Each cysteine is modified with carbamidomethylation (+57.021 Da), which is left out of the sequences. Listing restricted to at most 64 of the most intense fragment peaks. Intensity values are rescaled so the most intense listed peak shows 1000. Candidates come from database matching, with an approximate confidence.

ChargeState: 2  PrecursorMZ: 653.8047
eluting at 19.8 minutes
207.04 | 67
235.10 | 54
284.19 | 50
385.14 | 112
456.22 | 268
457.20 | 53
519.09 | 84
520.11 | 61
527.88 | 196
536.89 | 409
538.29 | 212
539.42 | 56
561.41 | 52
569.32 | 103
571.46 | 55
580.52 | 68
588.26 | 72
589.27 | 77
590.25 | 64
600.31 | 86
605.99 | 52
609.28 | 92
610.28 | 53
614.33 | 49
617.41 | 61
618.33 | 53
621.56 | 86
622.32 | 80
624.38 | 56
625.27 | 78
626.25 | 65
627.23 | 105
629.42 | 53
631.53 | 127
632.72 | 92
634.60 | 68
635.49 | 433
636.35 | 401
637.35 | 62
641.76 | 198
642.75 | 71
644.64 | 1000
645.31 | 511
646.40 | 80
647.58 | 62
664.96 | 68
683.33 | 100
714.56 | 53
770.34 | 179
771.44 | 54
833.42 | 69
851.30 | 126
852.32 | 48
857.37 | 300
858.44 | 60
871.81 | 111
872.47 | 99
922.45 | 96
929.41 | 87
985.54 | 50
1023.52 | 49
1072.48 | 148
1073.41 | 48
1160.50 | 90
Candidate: SFSQSSNLATHQ (0.99)
Mods: none
Chemical formula: C54H83N17O21
Monoisotopic mass: 1305.5949 Da
Mass error: -0.1 ppm
Explained intensity: 48%
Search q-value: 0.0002
Observed mass: 1305.595 Da
Stretches of unproven order: S1-F2
Ion assignments:
mz,ion
207.04,a(2)
235.10,b(2)
284.19,y(2)
385.14,y(3)
456.22,y(4)
457.20,y(4) iso1
519.09,b(5)-H2O
527.88,y(10)-H2O++
536.89,y(10)++
569.32,y(5)
624.38,b(6)
644.64,prec-H2O++
683.33,y(6)
770.34,y(7)
771.44,y(7) iso1
833.42,b(8)-H2O
851.30,b(8)
852.32,b(8) iso1
857.37,y(8)
858.44,y(8) iso1
922.45,b(9)
985.54,y(9)
1023.52,b(10)
1072.48,y(10)
1073.41,y(10) iso1
1160.50,b(11)

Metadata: Fragmentation by CID; spectra measured on Orbitrap Fusion ETD. The fragment scans are low resolution (about ±0.5 m/z). Origin: chemical peptide synthesis.